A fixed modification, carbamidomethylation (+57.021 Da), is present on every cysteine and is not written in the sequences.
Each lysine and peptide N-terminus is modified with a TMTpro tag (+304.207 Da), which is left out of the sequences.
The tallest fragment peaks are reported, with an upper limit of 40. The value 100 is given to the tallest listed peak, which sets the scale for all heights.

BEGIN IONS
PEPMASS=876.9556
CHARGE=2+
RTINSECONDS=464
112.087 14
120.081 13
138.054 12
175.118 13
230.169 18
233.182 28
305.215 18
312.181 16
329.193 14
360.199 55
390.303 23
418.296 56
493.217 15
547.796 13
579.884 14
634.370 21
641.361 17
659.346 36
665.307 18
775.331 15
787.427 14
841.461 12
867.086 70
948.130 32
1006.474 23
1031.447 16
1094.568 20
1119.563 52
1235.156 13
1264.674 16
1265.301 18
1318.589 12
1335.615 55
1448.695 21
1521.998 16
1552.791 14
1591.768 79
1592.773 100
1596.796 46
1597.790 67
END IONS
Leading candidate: ISEISMEVAEQGR
Assignment confidence: 0.99
Other contenders: none found
Elemental formula: C67[13C]7H126N18[15N]2O26S
Mass error: -4.7 ppm
Intensity explained: 30%
Cleavages seen: 6 of 12
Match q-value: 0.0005
Observed mass: 1751.897 Da
Fragment assignments: 112.087: imm. R-NH3, 175.118: y1+, 305.215: intact tag, 360.199: y3+, 390.303: a1+, 418.296: b1+, 634.370: b3+, 659.346: y6+, 1094.568: b7+, 1264.674: b9+, 1318.589: y12-NH3+, 1335.615: y12+

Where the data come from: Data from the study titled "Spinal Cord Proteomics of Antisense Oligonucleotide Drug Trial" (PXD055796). The sample is from Homo sapiens. Experimental condition: run type: fraction series; material: spinal cord tissue; extract: high-pH reversed-phase peptide fraction; fraction: 60. Peptides were produced with trypsin as the protease. Fragmentation: HCD; instrument: Orbitrap Astral.